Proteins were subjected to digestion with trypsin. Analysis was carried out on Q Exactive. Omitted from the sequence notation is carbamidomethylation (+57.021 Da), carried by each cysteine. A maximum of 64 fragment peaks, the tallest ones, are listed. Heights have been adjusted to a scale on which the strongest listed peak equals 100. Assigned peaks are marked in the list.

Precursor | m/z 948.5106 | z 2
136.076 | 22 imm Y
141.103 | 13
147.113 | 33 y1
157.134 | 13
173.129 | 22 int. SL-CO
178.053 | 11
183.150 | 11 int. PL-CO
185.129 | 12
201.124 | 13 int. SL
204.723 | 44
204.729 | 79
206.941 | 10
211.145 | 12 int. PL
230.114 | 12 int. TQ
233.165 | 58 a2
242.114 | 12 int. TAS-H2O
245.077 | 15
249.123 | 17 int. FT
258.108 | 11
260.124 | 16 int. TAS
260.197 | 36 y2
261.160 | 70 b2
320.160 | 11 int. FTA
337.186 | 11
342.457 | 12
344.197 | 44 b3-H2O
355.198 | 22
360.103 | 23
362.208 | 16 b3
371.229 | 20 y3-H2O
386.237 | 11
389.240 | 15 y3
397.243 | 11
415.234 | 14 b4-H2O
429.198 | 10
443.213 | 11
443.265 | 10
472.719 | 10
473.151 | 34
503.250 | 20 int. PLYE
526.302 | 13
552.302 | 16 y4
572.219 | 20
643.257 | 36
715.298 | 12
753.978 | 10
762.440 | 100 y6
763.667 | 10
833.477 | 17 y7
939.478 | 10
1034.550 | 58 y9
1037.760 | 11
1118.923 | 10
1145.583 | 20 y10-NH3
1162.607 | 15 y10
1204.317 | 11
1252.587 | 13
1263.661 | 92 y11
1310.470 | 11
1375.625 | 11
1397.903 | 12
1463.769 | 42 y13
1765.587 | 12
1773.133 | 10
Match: LFTASLTQSNAPLYELK
Probability correct: 0.99
Other contenders: none
Matched intensity: 59% | Bond coverage: 12 of 16